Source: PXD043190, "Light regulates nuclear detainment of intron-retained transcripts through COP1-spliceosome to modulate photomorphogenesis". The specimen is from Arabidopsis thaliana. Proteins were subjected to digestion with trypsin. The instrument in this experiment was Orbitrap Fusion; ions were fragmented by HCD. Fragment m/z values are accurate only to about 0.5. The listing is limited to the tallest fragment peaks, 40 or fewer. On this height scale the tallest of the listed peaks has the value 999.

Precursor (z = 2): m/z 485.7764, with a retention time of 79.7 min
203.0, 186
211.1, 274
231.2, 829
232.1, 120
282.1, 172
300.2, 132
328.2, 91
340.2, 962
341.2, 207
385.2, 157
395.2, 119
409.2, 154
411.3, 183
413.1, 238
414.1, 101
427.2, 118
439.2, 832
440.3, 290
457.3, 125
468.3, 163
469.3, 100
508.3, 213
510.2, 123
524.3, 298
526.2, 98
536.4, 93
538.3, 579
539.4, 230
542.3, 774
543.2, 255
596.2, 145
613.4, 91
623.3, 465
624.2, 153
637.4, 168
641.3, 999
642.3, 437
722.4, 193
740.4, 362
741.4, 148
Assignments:
203.0 → b2
231.2 → y2
282.1 → b3-H2O
300.2 → b3
385.2 → a4
395.2 → b4-H2O
413.1 → b4
524.3 → b5-H2O
542.3 → b5
543.2 → b5 13C
623.3 → b6-H2O
624.2 → b6-H2O 13C
641.3 → b6
642.3 → b6 13C
722.4 → b7-H2O
740.4 → b7
741.4 → b7 13C
Peptide candidates:
1. DSPLEVVVL | 0.99
Elemental formula: C44H75N9O15 | Mass error: -0.0 ppm | Cleavages seen: 6 of 8 | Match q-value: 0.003 | Neutral mass: 969.538 Da | Cleavage: one end was not made by the enzyme | Residues whose order the peaks leave open: D1-S2, V8-L9